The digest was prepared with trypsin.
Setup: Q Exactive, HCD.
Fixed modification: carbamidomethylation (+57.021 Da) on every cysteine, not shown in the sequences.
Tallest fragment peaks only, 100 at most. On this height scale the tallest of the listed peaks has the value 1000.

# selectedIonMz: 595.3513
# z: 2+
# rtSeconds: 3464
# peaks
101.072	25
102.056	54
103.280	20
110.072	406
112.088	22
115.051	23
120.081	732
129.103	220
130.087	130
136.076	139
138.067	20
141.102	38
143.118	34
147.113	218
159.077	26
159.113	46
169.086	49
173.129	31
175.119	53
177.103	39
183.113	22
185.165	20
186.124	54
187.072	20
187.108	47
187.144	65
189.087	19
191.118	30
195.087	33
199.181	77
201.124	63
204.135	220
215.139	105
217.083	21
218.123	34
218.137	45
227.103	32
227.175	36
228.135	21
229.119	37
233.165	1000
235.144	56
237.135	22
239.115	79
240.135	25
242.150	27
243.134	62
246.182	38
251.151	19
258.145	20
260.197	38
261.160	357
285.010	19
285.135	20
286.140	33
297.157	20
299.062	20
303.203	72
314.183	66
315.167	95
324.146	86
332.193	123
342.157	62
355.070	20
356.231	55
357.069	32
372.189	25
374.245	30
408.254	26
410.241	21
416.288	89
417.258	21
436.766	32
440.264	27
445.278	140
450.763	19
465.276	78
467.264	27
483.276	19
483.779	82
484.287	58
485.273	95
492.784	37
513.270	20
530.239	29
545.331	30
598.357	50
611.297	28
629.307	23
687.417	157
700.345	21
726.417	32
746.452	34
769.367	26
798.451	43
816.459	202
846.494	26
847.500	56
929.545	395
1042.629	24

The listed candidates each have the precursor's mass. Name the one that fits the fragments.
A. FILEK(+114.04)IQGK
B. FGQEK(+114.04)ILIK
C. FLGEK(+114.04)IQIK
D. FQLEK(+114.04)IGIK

A, FILEK(+114.04)IQGK.

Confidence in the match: 99%
Ion assignments: {"233.165": "a2", "120.081": "imm. F", "929.545": "y7", "261.160": "b2", "204.135": "y2", "129.103": "y1-H2O", "147.113": "y1", "816.459": "y6", "687.417": "y5", "445.278": "y4", "130.087": "y1-NH3", "332.193": "y3", "215.139": "int(LE-CO)", "485.273": "b4-H2O", "315.167": "y3-NH3", "465.276": "y7++", "199.181": "int(IL-CO)", "314.183": "y3-H2O", "243.134": "int(LE)", "484.287": "int(K(+114.04)IQ)", "356.231": "b3-H2O", "102.056": "imm. E", "186.124": "y2-H2O", "598.357": "int(ILEK(+114.04))", "187.108": "y2-NH3", "798.451": "y6-H2O", "227.175": "int(IL)", "374.245": "b3", "242.150": "int(IQ)", "101.072": "imm. Q", "372.189": "int(EK(+114.04))", "1042.629": "y8"}
Another precursor seems to contribute: GFHTTIDIGVK [z=2] - y2 246.182, y3 303.203, b3 342.157, y4 416.288, y8 846.494